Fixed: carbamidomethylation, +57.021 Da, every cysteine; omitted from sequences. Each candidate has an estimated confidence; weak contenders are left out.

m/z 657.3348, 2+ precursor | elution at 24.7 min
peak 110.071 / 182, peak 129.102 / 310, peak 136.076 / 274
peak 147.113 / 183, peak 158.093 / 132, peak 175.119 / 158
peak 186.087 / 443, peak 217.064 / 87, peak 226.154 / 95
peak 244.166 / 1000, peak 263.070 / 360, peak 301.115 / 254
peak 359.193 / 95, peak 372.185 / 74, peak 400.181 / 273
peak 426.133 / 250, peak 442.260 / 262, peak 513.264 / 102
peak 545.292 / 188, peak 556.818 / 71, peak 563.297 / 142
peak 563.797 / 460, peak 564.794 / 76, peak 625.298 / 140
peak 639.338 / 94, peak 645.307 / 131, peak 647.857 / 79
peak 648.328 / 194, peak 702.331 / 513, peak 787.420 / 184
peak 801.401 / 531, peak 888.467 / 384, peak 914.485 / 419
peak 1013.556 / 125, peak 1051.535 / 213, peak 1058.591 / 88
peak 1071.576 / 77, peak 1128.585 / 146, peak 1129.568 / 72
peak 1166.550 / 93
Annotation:
m/z 175.12: y1 +R
m/z 645.31: y5
m/z 702.33: y6 +G
m/z 801.40: y7 +V
m/z 914.49: y8 +I
m/z 1013.56: y9 +V
m/z 1128.59: y10 +D
m/z 564.79: y10^2+
m/z 186.09: b2 +NA
m/z 301.12: b3 +D
m/z 400.18: b4 +V
m/z 513.26: b5 +I
m/z 158.09: a2
m/z 372.19: a4
m/z 648.33: precursor-18^2+
m/z 110.07: imm. H
Candidate: NADVIVGFEHGR (0.99)
Elemental formula: C57H88N18O18
Calculated monoisotopic mass: 1312.6524 Da
Precursor error: +2.0 ppm
Order not fixed by the main ion series: N1-A2, F8-G11
Likely interfering peptide: M(ox)DYTEISVDPK [z=2] - y1 147.11, y2 244.17, b2 263.07, y3 359.19, b3 426.13, y5 545.29, y7 787.42, y8 888.47, y9 1051.54, y10 1166.55

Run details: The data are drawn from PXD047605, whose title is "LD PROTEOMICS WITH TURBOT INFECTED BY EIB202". The analysed material came from Scophthalmus maximus. Enzyme: trypsin. Run on Q Exactive HF, fragmented with HCD.